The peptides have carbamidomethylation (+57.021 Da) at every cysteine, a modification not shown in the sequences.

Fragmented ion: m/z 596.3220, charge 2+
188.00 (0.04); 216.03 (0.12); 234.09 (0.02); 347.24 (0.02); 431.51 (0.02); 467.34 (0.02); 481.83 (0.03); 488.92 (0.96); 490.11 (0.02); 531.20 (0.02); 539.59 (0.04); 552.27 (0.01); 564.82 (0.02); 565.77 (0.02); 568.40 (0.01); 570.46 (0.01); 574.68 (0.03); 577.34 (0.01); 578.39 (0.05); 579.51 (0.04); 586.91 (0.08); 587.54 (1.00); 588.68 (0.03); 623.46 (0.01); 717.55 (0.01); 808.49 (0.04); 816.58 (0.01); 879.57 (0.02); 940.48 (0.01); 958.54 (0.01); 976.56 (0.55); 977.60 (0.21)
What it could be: {"NTPAGQYLISK": "confident"}
Modified residues: none | Precursor error: -0.1 ppm | Intensity explained: 86% | Cleavages seen: 4 of 10 | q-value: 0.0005 | From protein: Aconitate hydratase (HNR31_003237, A0A7V9Z9G2) | Location: 696-706 | Species: Thermaerobacillus caldiproteolyticus | Precursor neutral mass: 1190.629 Da | Residues the ladder does not order: P3-A4, G5-L8, I9-K11
Annotated peaks: parent-H2O^2+ = 587.54, y9^2+ = 488.92, y9 = 976.56, y9 M+1 = 977.60, b2 = 216.03, y7 = 808.49, a2 = 188.00, y10^2+ = 539.59, y3 = 347.24, b9-H2O = 940.48

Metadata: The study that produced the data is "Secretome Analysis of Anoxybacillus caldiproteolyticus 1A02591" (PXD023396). organism=Thermaerobacillus caldiproteolyticus. Proteins were proteolysed with trypsin. Mass spectrometer LTQ Orbitrap Elite, fragmentation CID. Fragment tolerance: 0.5 m/z.